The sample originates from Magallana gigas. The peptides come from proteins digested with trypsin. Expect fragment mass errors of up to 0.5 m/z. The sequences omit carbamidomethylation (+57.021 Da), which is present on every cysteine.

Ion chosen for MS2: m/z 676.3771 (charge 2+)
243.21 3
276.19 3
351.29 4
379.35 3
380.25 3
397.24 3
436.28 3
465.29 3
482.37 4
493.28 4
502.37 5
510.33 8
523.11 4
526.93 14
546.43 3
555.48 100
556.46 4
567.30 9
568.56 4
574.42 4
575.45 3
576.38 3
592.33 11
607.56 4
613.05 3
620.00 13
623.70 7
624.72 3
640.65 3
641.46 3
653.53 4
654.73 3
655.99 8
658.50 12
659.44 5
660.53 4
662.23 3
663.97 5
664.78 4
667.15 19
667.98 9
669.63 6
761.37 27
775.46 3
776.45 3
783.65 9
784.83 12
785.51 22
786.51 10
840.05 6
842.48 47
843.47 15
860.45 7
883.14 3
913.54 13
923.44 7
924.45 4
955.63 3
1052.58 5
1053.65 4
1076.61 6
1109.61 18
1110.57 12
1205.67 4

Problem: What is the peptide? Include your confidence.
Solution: IEGPIGPGELIEK - very high, 99%

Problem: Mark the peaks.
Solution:
276.19 y2
502.37 y4
785.51 y7
842.48 y8
955.63 y9
1052.58 y10
526.93 y10^2+
1109.61 y11
555.48 y11^2+
620.00 y12^2+
243.21 b2
397.24 b4
510.33 b5
567.30 b6
1076.61 b11
1205.67 b12
379.35 b4-H2O
482.37 a5
667.15 prec-H2O^2+
786.51 y7 M+1
843.47 y8 M+1
1053.65 y10 M+1
1110.57 y11 M+1

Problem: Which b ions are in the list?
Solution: b2, b4, b5, b6, b11 and b12.

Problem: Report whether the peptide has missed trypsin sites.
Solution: No missed cleavages.

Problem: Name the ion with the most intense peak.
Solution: Identity of m/z 555.48: y11^2+ - the last 11 residues (GPIGPGELIEK), charge 2+.